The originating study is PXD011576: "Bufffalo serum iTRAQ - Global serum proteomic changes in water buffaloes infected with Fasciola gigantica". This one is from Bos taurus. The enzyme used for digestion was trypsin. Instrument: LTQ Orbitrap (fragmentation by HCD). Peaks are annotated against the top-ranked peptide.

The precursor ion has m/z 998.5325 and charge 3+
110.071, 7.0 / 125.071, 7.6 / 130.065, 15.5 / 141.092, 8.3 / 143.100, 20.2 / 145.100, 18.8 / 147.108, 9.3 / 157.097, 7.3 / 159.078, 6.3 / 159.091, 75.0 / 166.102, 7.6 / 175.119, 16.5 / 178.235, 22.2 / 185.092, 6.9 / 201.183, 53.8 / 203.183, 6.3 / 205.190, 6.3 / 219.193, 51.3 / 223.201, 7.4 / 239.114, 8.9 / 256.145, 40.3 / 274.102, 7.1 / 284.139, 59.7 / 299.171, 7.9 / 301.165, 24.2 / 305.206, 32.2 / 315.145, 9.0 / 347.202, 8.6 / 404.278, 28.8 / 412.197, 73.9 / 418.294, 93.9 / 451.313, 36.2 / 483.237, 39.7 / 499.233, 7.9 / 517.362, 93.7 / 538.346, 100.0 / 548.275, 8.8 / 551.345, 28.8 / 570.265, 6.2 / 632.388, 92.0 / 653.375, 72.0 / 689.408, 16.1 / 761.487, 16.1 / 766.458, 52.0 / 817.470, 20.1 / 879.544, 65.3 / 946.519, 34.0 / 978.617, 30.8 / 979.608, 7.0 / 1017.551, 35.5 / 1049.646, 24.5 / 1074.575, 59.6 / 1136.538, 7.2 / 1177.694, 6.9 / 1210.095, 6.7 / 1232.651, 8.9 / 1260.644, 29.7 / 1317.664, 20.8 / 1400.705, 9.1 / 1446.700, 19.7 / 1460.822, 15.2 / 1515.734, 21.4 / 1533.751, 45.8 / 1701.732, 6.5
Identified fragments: y1 451.313 | y2 538.346 | y3 653.375 | y4 766.458 | y5 879.544 | y6 978.617 | y7 1049.646 | y8 1177.694 | y10 1460.822 | b1 418.294 | b2 517.362 | b3 632.388 | b4 689.408 | b5 817.470 | b6 946.519 | b7 1017.551 | b8 1074.575 | b9 1260.644 | b10 1317.664 | b11 1446.700 | b12 1533.751 | b12-18 1515.734 | a9 1232.651 | int. SP-28 157.097 | int. SP 185.092 | int. PW-28 256.145 | int. GES 274.102 | int. PW 284.139 | int. QAV 299.171 | int. WQ 315.145 | int. PWQ 412.197 | W immonium 159.091
Possible sequences:
1. (itraq8)-IVDGQEAGWGESPWQAVLLDSK(itraq8) | 99%
Mods: an iTRAQ 8-plex tag on the N-terminus and an iTRAQ 8-plex tag on K22; Chemical formula: C121[13C]14H209N33[15N]2O41; Calculated mass: 2992.5756 Da; Mass error: +0.0 ppm; Backbone bonds with an ion: 20 of 21; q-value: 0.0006; Taxon: Bos taurus; Order not shown by the fragments: P13-W14